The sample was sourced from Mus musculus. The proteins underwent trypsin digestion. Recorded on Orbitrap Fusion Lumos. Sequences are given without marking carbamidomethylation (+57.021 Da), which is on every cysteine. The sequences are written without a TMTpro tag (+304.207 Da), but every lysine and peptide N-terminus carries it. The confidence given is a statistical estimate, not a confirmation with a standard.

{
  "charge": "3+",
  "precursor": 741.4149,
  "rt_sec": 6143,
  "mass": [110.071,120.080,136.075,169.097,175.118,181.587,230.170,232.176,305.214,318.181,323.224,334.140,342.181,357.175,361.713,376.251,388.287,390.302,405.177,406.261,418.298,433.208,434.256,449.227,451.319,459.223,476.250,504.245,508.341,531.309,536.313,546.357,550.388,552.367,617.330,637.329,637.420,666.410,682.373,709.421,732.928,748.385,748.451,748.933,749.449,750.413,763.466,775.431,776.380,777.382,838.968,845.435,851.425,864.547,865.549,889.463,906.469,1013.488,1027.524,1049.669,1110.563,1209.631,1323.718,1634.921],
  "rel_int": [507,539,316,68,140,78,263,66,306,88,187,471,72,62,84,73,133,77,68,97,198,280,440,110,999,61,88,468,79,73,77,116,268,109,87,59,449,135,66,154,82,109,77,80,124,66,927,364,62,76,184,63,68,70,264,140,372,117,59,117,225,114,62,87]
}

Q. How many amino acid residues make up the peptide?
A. Residue count: 14.

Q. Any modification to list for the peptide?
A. None.

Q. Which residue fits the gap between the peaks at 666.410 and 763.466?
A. The step is 97.056; proline (P) has residue mass 97.053 and matches it.

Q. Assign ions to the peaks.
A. y(1) (451.319) | y(2) (552.367) | y(3) (666.410) | y(4) (763.466) | b(1) (434.256) | b(2) (531.309) | b(4) (775.431) | b(5) (906.469) | b(7) (1110.563) | b(8) (1209.631) | a(1) (406.261) | int. PPF (342.181) | H immonium (110.071) | F immonium (120.080) | cleaved tag (305.214)

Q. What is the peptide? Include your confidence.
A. EPPFMFGVLHPNTK
How sure: high, 99%

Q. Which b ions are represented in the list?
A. b1, b2, b4, b5, b7 and b8.

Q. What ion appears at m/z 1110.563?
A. At m/z 1110.563 the ion is b(7), which denotes the first 7 residues (EPPFMFG), charge 1+.